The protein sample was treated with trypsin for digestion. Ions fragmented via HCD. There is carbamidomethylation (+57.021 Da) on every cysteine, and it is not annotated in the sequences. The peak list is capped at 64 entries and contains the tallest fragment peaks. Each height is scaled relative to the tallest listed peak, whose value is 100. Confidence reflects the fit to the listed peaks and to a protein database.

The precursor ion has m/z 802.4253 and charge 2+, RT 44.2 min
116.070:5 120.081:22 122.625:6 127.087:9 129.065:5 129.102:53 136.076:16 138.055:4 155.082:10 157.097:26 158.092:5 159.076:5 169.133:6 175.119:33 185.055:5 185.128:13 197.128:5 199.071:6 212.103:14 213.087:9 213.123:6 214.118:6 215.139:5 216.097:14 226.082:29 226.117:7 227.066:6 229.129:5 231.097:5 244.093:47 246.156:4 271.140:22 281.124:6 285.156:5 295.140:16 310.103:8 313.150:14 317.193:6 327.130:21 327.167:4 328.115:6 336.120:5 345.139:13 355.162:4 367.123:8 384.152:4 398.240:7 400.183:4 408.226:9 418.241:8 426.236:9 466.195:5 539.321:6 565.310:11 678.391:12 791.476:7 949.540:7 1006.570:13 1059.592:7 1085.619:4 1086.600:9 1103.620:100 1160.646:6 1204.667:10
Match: GVNETPGGTILFTAAR
Assignment confidence: confident, 99%
Elemental formula: C70H114N20O23; Theoretical neutral mass: 1602.8366 Da; Precursor error: -0.3 ppm; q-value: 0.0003; Measured neutral mass: 1602.836 Da; Order not shown by the fragments: G1-V2, G8-T9
What each peak is: 120.081 F immonium, 127.087 internal-PG-CO, 129.102 a2+, 155.082 internal-PG, 157.097 b2+, 158.092 y1-NH3+, 159.076 internal-GT, 175.119 y1+, 197.128 internal-TI-H2O, 212.103 internal-PGG, 213.087 internal-ET-H2O, 214.118 internal-VN, 215.139 internal-TI, 216.097 internal-GGT, 226.082 internal-NE-H2O, 229.129 y2-NH3+, 231.097 internal-ET, 244.093 internal-NE, 246.156 y2+, 271.140 b3+, 313.150 internal-TPGG, 317.193 y3+, 327.130 internal-NET-H2O, 345.139 internal-NET, 400.183 b4+, 418.241 y4+, 426.236 internal-PGGTI, 539.321 internal-PGGTIL, 565.310 y5+, 678.391 y6+, 791.476 y7+, 949.540 y9+, 1006.570 y10+, 1085.619 y11-H2O+, 1086.600 y11-NH3+, 1103.620 y11+, 1204.667 y12+